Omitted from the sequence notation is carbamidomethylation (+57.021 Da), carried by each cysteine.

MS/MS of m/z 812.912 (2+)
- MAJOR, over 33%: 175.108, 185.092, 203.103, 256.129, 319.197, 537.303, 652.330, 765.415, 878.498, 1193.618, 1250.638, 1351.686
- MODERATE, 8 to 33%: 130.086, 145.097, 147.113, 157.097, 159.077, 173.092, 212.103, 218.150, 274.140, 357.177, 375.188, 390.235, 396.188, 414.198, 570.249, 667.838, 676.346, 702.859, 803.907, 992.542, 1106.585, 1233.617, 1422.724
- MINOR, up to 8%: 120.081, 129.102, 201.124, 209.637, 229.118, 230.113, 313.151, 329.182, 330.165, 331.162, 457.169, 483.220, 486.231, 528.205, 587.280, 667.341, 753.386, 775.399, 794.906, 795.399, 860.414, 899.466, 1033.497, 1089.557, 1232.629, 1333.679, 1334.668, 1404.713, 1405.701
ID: TTATGSNNIIDFATAK (very high)
Modified residues: none
Formula: C69H113N19O26
Calculated monoisotopic mass: 1623.8104 Da
Share of listed intensity explained: 91%
Cleavages seen: 14 of 15
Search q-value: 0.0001
Protein: Uncharacterized thylakoid-associated protein sll0982 (sll0982, P73152)
Neutral mass: 1623.809 Da
Order taken from the database: none
Peak annotations: 147.113 is y1 +K, 218.150 is y2 +A, 319.197 is y3 +T, 390.235 is y4 +A, 537.303 is y5 +F, 652.330 is y6 +D, 765.415 is y7 +I, 878.498 is y8 +I, 992.542 is y9 +N, 1106.585 is y10 +N, 1193.618 is y11 +S, 1250.638 is y12 +G, 1351.686 is y13 +T, 676.346 is y13^2, 1422.724 is y14 +A, 203.103 is b2 +TT, 274.140 is b3 +A, 375.188 is b4 +T, 860.414 is b9, 129.102 is y1-H2O, 130.086 is y1-NH3, 201.124 is y2-NH3, 1089.557 is y10-NH3, 1232.629 is y12-H2O, 1233.617 is y12-NH3, 1333.679 is y13-H2O, 1334.668 is y13-NH3, 667.341 is y13-H2O^2, 667.838 is y13-NH3^2, 1404.713 is y14-H2O, 1405.701 is y14-NH3, 702.859 is y14-H2O^2, 753.386 is y15-H2O^2, 185.092 is b2-H2O, 256.129 is b3-H2O, 357.177 is b4-H2O, 414.198 is b5-H2O, 175.108 is a2, 803.907 is precursor-H2O^2, 145.097 is internal TA-CO, 159.077 is internal TG, 173.092 is internal TA, 212.103 is internal ATG-H2O, 229.118 is internal ID, 230.113 is internal ATG, 331.162 is internal TATG, 120.081 is imm F

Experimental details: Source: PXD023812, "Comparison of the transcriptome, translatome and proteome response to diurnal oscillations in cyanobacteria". Sampled organism(s): Synechocystis sp. PCC 6803 substr. GT-I. The sample: strain: PCC 6803 substrain GT-I; material: cells; medium: BG-11; setting: turbidostat photobioreactor, artificial day-night light regime, 7% CO2. Digestion protease: trypsin. Mass spectrometer Q Exactive HF, fragmentation HCD.